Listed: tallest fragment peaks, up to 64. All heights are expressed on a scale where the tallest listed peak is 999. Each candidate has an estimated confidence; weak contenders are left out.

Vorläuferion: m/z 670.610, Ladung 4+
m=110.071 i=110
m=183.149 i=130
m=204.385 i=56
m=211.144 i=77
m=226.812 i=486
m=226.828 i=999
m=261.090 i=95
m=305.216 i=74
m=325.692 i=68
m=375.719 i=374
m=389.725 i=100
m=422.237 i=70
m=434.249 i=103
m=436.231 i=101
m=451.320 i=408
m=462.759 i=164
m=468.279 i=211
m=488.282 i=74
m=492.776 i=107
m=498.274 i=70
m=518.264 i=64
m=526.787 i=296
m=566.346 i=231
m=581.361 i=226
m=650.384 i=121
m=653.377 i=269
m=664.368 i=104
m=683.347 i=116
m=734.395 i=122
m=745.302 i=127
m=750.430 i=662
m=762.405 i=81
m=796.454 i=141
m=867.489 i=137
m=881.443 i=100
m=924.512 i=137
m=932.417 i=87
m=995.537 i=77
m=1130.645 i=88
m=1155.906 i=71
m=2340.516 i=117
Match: (+304.21)-YLSQAGAGLMELDYLPSDK(+304.21)
Match confidence: 99%
Modifications: a TMTpro tag on the N-terminus and a TMTpro tag on K19; Monoisotopic mass: 2678.4122 Da; Intensity explained: 45%; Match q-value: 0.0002; Observed mass: 2678.411 Da; Order not fixed by the main ion series: S3-Q4, A7-L15
Marked peaks:
183.149 LP-CO internal
211.144 LP internal
261.090 ME internal
305.216 cleaved tag
375.719 y4^2
451.320 y1
468.279 b1
566.346 y2
581.361 b2
650.384 b3-H2O
653.377 y3
750.430 y4
796.454 b4
867.489 b5
924.512 b6

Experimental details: Protease for the digest: trypsin. Instrument | Orbitrap Fusion Lumos.